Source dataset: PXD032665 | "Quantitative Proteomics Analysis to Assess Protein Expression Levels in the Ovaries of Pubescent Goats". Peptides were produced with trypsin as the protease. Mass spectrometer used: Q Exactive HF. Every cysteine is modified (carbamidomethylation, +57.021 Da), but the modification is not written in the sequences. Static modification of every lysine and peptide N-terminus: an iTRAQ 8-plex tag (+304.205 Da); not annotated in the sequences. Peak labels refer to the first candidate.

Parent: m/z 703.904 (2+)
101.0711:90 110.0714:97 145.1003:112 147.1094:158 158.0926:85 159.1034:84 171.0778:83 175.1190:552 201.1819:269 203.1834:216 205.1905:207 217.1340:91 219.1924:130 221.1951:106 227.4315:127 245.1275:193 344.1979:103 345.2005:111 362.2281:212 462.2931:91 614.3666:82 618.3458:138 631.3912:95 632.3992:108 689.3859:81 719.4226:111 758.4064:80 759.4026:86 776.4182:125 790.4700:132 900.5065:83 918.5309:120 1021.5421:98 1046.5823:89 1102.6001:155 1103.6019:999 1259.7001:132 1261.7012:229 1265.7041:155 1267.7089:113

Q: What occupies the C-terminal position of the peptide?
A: Residue: arginine (R).

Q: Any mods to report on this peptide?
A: None to report.

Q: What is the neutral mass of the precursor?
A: 1405.793 Da; that is (m/z − 1.00728) times 2.

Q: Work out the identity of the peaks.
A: imm. Q = 101.0711; y1-NH3 = 158.0926; y1 = 175.1190; int(PFV) = 344.1979; b1 = 362.2281; a2 = 462.2931; y5-NH3 = 614.3666; b3 = 618.3458; y5 = 631.3912; b4 = 689.3859; b5-H2O = 758.4064; b5-NH3 = 759.4026; b5 = 776.4182

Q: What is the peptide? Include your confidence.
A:
1. GQQASPFVLR (very strong, 99%)

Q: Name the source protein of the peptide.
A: Mediator of RNA polymerase II transcription subunit 18 (MED18, A0A452FCN3), residues 62 to 71.

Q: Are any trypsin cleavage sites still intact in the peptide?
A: None present.

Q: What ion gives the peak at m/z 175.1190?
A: It is y1 at m/z 175.1190: the last residue (R), charge 1+.

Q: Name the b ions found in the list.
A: b1, b3, b4 and b5.